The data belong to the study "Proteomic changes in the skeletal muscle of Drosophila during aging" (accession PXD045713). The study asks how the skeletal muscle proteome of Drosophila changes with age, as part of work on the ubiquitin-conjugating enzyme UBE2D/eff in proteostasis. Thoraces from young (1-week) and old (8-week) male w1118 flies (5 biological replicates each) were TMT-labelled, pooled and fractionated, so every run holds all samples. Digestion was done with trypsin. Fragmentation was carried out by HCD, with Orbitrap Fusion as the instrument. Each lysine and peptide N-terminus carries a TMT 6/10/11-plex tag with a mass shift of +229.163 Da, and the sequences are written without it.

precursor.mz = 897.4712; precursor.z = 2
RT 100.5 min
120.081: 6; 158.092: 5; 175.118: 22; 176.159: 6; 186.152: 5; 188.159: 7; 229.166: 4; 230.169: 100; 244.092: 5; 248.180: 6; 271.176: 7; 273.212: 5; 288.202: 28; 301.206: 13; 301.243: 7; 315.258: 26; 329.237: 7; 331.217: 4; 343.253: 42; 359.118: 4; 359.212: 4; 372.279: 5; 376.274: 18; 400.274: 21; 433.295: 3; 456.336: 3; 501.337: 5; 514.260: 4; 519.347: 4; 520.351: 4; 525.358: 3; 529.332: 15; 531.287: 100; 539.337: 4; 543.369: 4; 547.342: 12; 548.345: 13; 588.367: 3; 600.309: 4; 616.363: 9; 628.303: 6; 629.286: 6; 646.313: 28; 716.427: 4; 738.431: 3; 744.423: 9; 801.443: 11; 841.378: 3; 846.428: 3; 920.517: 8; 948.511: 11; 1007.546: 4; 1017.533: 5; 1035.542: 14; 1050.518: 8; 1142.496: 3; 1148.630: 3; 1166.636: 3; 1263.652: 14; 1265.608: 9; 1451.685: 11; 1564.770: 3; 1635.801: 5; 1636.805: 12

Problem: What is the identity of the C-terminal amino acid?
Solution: That is arginine (R).

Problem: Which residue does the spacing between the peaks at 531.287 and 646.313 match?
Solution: Delta = 115.026; match: aspartate (D) (residue mass 115.027).

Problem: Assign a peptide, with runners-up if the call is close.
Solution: LWSQGFSIDGGELR, probability 0.99

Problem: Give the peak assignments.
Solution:
120.081,immonium F
158.092,y1-NH3
175.118,y1
230.169,intact tag
244.092,internal GGE
271.176,y2-NH3
288.202,y2
315.258,a1
343.253,b1
359.118,internal DGGE
501.337,a2
514.260,y5-NH3
529.332,b2
531.287,y5
588.367,a3
616.363,b3
628.303,y6-H2O
629.286,y6-NH3
646.313,y6
716.427,a4
744.423,b4
801.443,b5
846.428,y8
920.517,a6
948.511,b6
1007.546,a7
1017.533,b7-H2O
1035.542,b7
1050.518,y10
1148.630,b8
1263.652,b9
1265.608,y12
1451.685,y13

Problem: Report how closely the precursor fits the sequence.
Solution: Error in ppm: -1.8 (calculated m/z 897.4728).

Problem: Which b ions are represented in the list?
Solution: b1, b2, b3, b4, b5, b6, b7, b8 and b9.